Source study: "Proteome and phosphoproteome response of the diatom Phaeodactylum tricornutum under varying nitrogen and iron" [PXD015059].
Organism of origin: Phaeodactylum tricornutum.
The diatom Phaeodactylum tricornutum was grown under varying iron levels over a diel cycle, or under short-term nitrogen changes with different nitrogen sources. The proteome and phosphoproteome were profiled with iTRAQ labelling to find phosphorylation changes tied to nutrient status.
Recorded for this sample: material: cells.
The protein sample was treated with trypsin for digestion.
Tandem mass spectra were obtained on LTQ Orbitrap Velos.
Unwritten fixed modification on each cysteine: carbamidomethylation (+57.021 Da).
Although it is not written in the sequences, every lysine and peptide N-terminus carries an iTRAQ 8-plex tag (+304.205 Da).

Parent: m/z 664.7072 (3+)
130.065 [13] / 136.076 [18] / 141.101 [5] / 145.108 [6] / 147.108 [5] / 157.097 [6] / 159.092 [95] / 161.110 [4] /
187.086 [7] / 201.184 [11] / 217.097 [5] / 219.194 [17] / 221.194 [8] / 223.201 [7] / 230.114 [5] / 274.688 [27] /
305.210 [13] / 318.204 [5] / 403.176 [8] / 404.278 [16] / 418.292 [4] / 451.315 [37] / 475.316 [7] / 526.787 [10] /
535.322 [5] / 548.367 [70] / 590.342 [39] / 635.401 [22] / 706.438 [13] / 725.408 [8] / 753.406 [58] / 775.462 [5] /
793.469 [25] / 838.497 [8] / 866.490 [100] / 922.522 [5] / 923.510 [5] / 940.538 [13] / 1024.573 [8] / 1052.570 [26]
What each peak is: 451.315 (y1) | 548.367 (y2) | 274.688 (y2 2+) | 635.401 (y3) | 318.204 (y3 2+) | 706.438 (y4) | 793.469 (y5) | 940.538 (y6) | 404.278 (b1) | 475.316 (b2) | 590.342 (b3) | 753.406 (b4) | 866.490 (b5) | 1052.570 (b6) | 775.462 (y5-H2O) | 922.522 (y6-H2O) | 923.510 (y6-NH3) | 725.408 (a4) | 838.497 (a5) | 1024.573 (a6) | 136.076 (immonium Y) | 159.092 (immonium W) | 305.210 (intact tag)
Peptide: VADYLWFSASPK
Probability correct: 99%
Alternative assignments: none close
PTMs: only the fixed ones; Chemical formula: C81[13C]14H142N20[15N]2O24; Theoretical neutral mass: 1991.0978 Da; Mass error: +1.0 ppm; Explained intensity: 83%; Bonds covered: 11 of 11; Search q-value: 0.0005